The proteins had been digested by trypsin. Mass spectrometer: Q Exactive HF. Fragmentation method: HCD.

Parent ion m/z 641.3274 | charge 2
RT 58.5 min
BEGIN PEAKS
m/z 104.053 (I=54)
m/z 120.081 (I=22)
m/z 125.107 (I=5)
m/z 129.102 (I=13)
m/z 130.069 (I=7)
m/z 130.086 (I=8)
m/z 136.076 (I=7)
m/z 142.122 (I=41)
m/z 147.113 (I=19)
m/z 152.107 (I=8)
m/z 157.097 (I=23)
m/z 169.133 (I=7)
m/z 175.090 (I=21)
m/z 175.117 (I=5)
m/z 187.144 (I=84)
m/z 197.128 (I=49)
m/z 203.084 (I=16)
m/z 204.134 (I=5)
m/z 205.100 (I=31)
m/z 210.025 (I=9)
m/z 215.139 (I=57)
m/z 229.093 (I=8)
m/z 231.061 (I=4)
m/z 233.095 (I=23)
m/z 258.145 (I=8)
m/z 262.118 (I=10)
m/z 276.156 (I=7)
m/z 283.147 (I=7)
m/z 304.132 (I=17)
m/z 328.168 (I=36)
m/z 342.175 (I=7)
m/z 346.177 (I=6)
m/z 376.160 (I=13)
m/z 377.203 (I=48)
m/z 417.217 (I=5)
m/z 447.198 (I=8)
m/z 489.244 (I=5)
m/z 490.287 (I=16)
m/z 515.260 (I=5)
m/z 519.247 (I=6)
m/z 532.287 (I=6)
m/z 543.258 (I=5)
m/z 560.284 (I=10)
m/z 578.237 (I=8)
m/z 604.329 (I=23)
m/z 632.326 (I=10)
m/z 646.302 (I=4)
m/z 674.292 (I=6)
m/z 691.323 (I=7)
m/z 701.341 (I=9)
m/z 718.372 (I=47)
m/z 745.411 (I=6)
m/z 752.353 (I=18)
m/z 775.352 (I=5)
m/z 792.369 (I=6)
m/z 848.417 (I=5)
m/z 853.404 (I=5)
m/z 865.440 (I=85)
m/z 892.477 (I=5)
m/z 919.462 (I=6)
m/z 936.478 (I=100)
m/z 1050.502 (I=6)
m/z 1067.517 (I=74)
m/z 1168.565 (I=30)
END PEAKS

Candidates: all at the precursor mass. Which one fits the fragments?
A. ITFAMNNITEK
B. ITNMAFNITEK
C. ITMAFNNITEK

C, peptide ITMAFNNITEK. Matched ions (b and y): 10 for A, 9 for B and 14 for C.

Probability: 99%
Assignments:
m/z 104.053: imm(M)
m/z 120.081: imm(F)
m/z 129.102: y_1-H2O
m/z 130.086: y_1-NH3
m/z 147.113: y_1
m/z 175.090: int MA-CO
m/z 187.144: a_2
m/z 197.128: b_2-H2O
m/z 203.084: int MA
m/z 205.100: int TM-CO
m/z 215.139: b_2
m/z 229.093: int NN
m/z 233.095: int TM
m/z 258.145: y_2-H2O
m/z 262.118: int FN
m/z 276.156: y_2
m/z 304.132: int TMA
m/z 328.168: b_3-H2O
m/z 342.175: int NNI
m/z 346.177: b_3
m/z 376.160: int FNN
m/z 377.203: y_3
m/z 417.217: b_4
m/z 447.198: int AFNN
m/z 489.244: int FNNI
m/z 490.287: y_4
m/z 604.329: y_5
m/z 632.326: p-H2O++
m/z 701.341: y_6-NH3
m/z 718.372: y_6
m/z 792.369: b_7
m/z 848.417: y_7-NH3
m/z 865.440: y_7
m/z 936.478: y_8
m/z 1067.517: y_9
m/z 1168.565: y_10